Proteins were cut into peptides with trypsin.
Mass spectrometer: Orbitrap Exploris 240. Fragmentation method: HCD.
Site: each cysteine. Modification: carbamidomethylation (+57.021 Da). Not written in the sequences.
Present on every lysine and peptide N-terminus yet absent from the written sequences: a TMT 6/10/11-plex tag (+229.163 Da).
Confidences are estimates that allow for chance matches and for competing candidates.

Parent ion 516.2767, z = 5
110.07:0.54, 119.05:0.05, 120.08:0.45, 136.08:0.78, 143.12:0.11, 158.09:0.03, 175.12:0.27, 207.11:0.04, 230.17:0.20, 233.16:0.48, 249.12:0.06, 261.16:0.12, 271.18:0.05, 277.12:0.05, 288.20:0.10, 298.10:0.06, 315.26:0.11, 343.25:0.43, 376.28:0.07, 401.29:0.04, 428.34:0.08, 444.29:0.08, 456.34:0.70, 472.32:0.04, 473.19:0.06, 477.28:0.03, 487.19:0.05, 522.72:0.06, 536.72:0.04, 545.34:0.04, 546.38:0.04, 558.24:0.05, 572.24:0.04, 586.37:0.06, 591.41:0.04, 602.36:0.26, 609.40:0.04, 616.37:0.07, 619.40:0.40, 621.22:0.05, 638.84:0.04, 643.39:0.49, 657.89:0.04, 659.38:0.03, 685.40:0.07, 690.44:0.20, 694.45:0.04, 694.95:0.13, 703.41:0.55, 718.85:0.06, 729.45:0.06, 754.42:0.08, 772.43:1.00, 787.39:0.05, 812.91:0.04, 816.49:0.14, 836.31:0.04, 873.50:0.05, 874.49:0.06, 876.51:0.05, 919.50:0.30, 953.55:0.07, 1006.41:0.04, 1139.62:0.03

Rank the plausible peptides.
{"LLYAVNTHCHADHITGTGVLR": 0.99}

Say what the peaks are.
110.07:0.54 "immonium H", 119.05:0.05 "unassigned", 120.08:0.45 "unassigned", 136.08:0.78 "immonium Y", 143.12:0.11 "unassigned", 158.09:0.03 "y1-17", 175.12:0.27 "y1", 207.11:0.04 "unassigned", 230.17:0.20 "cleaved tag", 233.16:0.48 "unassigned", 249.12:0.06 "unassigned", 261.16:0.12 "unassigned", 271.18:0.05 "y2-17", 277.12:0.05 "unassigned", 288.20:0.10 "y2", 298.10:0.06 "int(HC)", 315.26:0.11 "a1", 343.25:0.43 "b1", 376.28:0.07 "unassigned", 401.29:0.04 "unassigned", 428.34:0.08 "a2", 444.29:0.08 "y4", 456.34:0.70 "b2", 472.32:0.04 "unassigned", 473.19:0.06 "unassigned", 477.28:0.03 "y9^2", 487.19:0.05 "unassigned", 522.72:0.06 "unassigned", 536.72:0.04 "unassigned", 545.34:0.04 "y5", 546.38:0.04 "unassigned", 558.24:0.05 "unassigned", 572.24:0.04 "unassigned", 586.37:0.06 "unassigned", 591.41:0.04 "a3", 602.36:0.26 "y6", 609.40:0.04 "unassigned", 616.37:0.07 "unassigned", 619.40:0.40 "b3", 621.22:0.05 "unassigned", 638.84:0.04 "y12^2", 643.39:0.49 "unassigned", 657.89:0.04 "unassigned", 659.38:0.03 "unassigned", 685.40:0.07 "y7-18", 690.44:0.20 "b4", 694.45:0.04 "unassigned", 694.95:0.13 "unassigned", 703.41:0.55 "y7", 718.85:0.06 "y13^2", 729.45:0.06 "unassigned", 754.42:0.08 "unassigned", 772.43:1.00 "unassigned", 787.39:0.05 "y14^2", 812.91:0.04 "b12^2", 816.49:0.14 "y8", 836.31:0.04 "unassigned", 873.50:0.05 "unassigned", 874.49:0.06 "unassigned", 876.51:0.05 "unassigned", 919.50:0.30 "unassigned", 953.55:0.07 "y9", 1006.41:0.04 "unassigned", 1139.62:0.03 "y11"